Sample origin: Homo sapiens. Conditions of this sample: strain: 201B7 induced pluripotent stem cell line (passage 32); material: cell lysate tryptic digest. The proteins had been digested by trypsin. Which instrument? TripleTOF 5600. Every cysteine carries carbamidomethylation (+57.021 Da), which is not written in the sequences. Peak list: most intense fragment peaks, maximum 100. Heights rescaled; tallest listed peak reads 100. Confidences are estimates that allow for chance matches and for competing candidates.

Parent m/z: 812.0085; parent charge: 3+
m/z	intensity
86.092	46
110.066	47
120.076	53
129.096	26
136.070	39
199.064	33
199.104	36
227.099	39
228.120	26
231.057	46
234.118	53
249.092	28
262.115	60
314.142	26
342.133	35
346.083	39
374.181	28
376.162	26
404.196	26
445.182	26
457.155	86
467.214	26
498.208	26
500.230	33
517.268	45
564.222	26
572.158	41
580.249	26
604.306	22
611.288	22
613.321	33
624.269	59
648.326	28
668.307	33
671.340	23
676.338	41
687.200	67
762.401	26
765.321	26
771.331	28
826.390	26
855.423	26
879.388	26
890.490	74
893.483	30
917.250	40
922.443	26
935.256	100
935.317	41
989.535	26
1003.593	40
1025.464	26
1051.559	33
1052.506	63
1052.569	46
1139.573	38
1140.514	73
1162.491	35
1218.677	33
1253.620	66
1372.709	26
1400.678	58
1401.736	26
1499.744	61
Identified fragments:
935.256  y8
262.115  b2 +NF
404.196  b4 +AA
517.268  b5 +L
1140.514  b10
1253.620  b11 +I
1400.678  b12 +F
1499.744  b13 +V
231.057  y2-H2O
346.083  y3-H2O
917.250  y8-H2O
613.321  b6-NH3
234.118  a2
457.155  internal-PEDD
687.200  internal-PEDDDD
86.092  imm(L/I)
Suggested sequence: NFAALLEEHDIFVPEDDDDDD
Reliability: 90%
PTMs: none | Calculated mass: 2433.0132 Da | Bonds covered: 7 of 20 | Organism: Homo sapiens | Precursor neutral mass: 2433.004 Da | Order not fixed by the main ion series: N1-F2, L6-D10, P14-D21